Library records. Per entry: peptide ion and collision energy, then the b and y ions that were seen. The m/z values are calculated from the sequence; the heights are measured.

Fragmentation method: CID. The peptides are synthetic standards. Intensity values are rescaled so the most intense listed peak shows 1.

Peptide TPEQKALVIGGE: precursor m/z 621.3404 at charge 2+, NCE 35
```
1. 199.108 0.051 "b2"
2. 205.082 0.101 "y2"
3. 262.103 0.291 "y3"
4. 328.150 0.051 "b3"
5. 375.187 0.506 "y4"
6. 384.716 0.063 "b7++"
7. 434.250 0.076 "b8++"
8. 456.209 0.089 "b4"
9. 457.769 0.051 "y9++"
10. 474.256 0.240 "y5"
11. 490.792 0.139 "b9++"
12. 519.303 0.101 "b10++"
13. 522.290 0.076 "y10++"
14. 547.814 0.127 "b11++"
15. 570.817 0.392 "y11++"
16. 584.304 0.203 "b5"
17. 587.340 0.089 "y6"
18. 655.341 0.089 "b6"
19. 658.377 0.089 "y7"
20. 768.425 0.354 "b7"
21. 786.472 0.190 "y8"
22. 867.493 1.000 "b8"
23. 914.531 0.152 "y9"
24. 980.578 0.696 "b9"
25. 1037.599 0.114 "b10"
26. 1043.573 0.139 "y10"
27. 1094.620 0.051 "b11"
```

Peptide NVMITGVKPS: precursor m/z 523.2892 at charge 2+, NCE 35
```
1. 203.103 0.530 "y2"
2. 214.119 0.030 "b2"
3. 331.198 0.080 "y3"
4. 345.159 0.040 "b3"
5. 422.241 0.050 "b8++"
6. 430.266 0.010 "y4"
7. 458.243 0.050 "b4"
8. 470.768 0.220 "b9++"
9. 487.287 0.050 "y5"
10. 559.291 0.030 "b5"
11. 588.335 0.080 "y6"
12. 701.419 0.050 "y7"
13. 715.381 0.150 "b7"
14. 832.460 0.130 "y8"
15. 843.476 1.000 "b8"
```

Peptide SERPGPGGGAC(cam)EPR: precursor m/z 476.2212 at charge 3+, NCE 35
```
1. 175.119 0.020 "y1"
2. 217.082 0.080 "b2"
3. 264.132 0.020 "b5++"
4. 272.172 0.440 "y2"
5. 281.126 0.260 "y4++"
6. 312.659 0.080 "b6++"
7. 316.645 0.140 "y5++"
8. 341.169 0.140 "b7++"
9. 345.155 0.150 "y6++"
10. 369.680 0.190 "b8++"
11. 373.183 0.480 "b3"
12. 398.191 0.340 "b9++"
13. 401.214 0.210 "y3"
14. 402.177 0.060 "y8++"
15. 433.709 0.840 "b10++"
16. 450.703 0.150 "y9++"
17. 470.236 0.170 "b4"
18. 513.725 0.160 "b11++"
19. 527.257 0.660 "b5"
20. 561.245 1.000 "y4"
21. 578.246 0.330 "b12++"
22. 605.791 0.700 "y12++"
23. 626.772 0.020 "b13++"
24. 632.282 0.150 "y5"
25. 670.312 0.040 "y13++"
26. 681.331 0.170 "b7"
27. 689.304 0.120 "y6"
28. 738.353 0.120 "b8"
29. 746.325 0.090 "y7"
30. 795.374 0.100 "b9"
31. 803.346 0.100 "y8"
32. 866.411 0.100 "b10"
```

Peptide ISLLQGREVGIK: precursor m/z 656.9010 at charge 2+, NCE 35
```
1. 201.123 0.050 "b2"
2. 260.197 0.080 "y2"
3. 314.207 0.200 "b3"
4. 317.218 0.280 "y3"
5. 379.730 0.010 "y7++"
6. 384.740 0.010 "b7++"
7. 416.287 0.580 "y4"
8. 427.292 0.110 "b4"
9. 443.759 0.090 "y8++"
10. 449.261 0.020 "b8++"
11. 498.795 0.030 "b9++"
12. 500.301 0.310 "y9++"
13. 527.306 0.160 "b10++"
14. 545.329 0.070 "y5"
15. 555.350 0.060 "b5"
16. 556.843 0.610 "y10++"
17. 583.848 0.040 "b11++"
18. 600.359 0.750 "y11++"
19. 612.372 0.060 "b6"
20. 701.430 0.050 "y6"
21. 758.452 0.740 "y7"
22. 768.473 0.110 "b7"
23. 886.510 0.690 "y8"
24. 897.515 0.660 "b8"
25. 996.584 0.510 "b9"
26. 999.595 0.300 "y9"
27. 1053.605 0.640 "b10"
28. 1112.679 0.090 "y10"
29. 1166.689 1.000 "b11"
30. 1199.711 0.020 "y11"
```

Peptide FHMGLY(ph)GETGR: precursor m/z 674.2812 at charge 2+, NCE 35
```
1. 232.140 0.010 "y2"
2. 285.135 0.580 "b2"
3. 333.188 0.060 "y3"
4. 415.159 0.030 "b6++"
5. 416.175 0.420 "b3"
6. 462.231 0.020 "y4"
7. 466.697 0.020 "y8++"
8. 473.197 0.050 "b4"
9. 508.191 0.020 "b8++"
10. 519.252 0.140 "y5"
11. 532.218 0.060 "y9++"
12. 558.715 0.050 "b9++"
13. 586.281 0.140 "b5"
14. 587.225 0.040 "b10++"
15. 600.747 0.380 "y10++"
16. 762.282 0.180 "y6"
17. 829.310 0.090 "b6"
18. 875.366 0.110 "y7"
19. 886.332 0.040 "b7"
20. 932.387 0.840 "y8"
21. 1015.374 0.070 "b8"
22. 1063.428 1.000 "y9"
23. 1116.422 0.030 "b9"
24. 1173.443 0.040 "b10"
25. 1200.487 0.030 "y10"
```

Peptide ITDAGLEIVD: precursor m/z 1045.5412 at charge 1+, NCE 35
```
1. 458.225 0.020 "b5"
2. 571.309 0.070 "b6"
3. 645.345 0.020 "y6"
4. 700.351 0.440 "b7"
5. 716.383 0.040 "y7"
6. 813.435 0.800 "b8"
7. 831.409 0.020 "y8"
8. 912.504 1.000 "b9"
9. 932.457 0.010 "y9"
```

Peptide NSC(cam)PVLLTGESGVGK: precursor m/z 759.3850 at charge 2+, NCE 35
```
1. 303.203 0.020 "y3"
2. 360.224 0.030 "y4"
3. 362.113 0.240 "b3"
4. 447.256 0.060 "y5"
5. 558.234 0.060 "b5"
6. 576.299 0.040 "y6"
7. 578.832 0.060 "y12++"
8. 633.320 0.250 "y7"
9. 658.848 0.530 "y13++"
10. 671.318 0.130 "b6"
11. 702.364 0.070 "y14++"
12. 734.368 0.350 "y8"
13. 784.402 0.100 "b7"
14. 847.452 0.330 "y9"
15. 885.450 0.070 "b8"
16. 942.471 0.020 "b9"
17. 960.536 0.240 "y10"
18. 1059.604 0.030 "y11"
19. 1071.514 0.030 "b10"
20. 1156.657 1.000 "y12"
21. 1158.546 0.040 "b11"
22. 1314.636 0.080 "b13"
23. 1316.688 0.050 "y13"
24. 1371.657 0.020 "b14"
```